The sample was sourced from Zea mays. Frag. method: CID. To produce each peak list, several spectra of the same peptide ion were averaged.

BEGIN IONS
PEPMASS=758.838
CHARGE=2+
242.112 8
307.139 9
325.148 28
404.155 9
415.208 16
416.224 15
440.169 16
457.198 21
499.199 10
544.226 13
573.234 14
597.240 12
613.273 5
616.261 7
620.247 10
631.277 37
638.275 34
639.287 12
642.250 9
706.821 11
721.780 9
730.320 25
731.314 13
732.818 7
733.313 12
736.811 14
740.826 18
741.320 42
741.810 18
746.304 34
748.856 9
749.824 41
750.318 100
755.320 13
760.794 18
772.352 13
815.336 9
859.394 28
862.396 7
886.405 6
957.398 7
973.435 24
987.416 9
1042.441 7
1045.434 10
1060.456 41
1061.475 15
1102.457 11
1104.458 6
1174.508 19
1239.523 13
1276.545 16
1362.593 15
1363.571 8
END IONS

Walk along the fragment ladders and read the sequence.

Given a precursor m/z of 758.838 and a charge of 2+, the neutral mass equals 1515.661 Da.

The y series goes from the C-terminus, and its starting value is water plus a proton (19.018):
y? 415.208: +396.190 = a gap, not read here
y? 631.277: +216.069 = a gap that may be D + T, or E + S (this step gives no order)
y? 746.304: +115.027 = D
y? 859.394: +113.090 = L/I
y? 973.435: +114.041 = N
y? 1060.456: +87.021 = S
y? 1174.508: +114.052 = N
y? 1362.593: +188.085 = a gap that may be S + T (this step gives no order)
Remainder from the last y ion to MH+: 154.08 = a gap that may be G + P (this step gives no order)

b series, read from the N-terminus, starting from a proton (1.007):
b? 242.112: +241.105 = a gap, not read here
b? 457.198: +215.086 = a gap that may be N + T, or Q + S (this step gives no order)
b? 544.226: +87.028 = S
b? 987.416: +443.190 = a gap, not read here
b? 1102.457: +115.041 = D
b? 1239.523: +137.066 = H
Final b -> MH+ less water: 259.14 = a gap that may be K + M (this step gives no order)

b 242.112 plus y 1362.593 differs from the neutral mass plus two protons by 87.03 = S
b 242.112 plus y 1174.508 differs from the neutral mass plus two protons by 101.06 = T
b 987.416 plus y 631.277 differs from the neutral mass plus two protons by 101.02 = T

Result: <154.08>STNSNLDTDH<259.14>, incomplete where a mass is shown. Any L could be I.

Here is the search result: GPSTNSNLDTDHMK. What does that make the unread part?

154.08 Da is GP, whose residues add up to 154.074.
259.14 Da is MK, whose residues add up to 259.135.
Peptide mass: 1515.662 Da (calculated).

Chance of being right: 99%
Peak annotations:
- 750.32: parent-NH3^2
- 749.82: parent-H2O^2
- 1060.46: y9
- 631.28: y5
- 746.30: y6
- 638.28: y11^2
- 859.39: y7
- 325.15: b4-H2O
- 730.32: y13^2
- 973.44: y8
- 457.20: b5
- 1174.51: y10
- 415.21: y3
- 440.17: b5-NH3
- 1061.48: y9 13C
- 1362.59: y12
- 544.23: b6
- 1239.52: b12
- 1102.46: b11
- 620.25: b12^2
- 987.42: b10
- 242.11: b3
- 1042.44: y9-H2O
- 886.41: b9
- 613.27: y5-H2O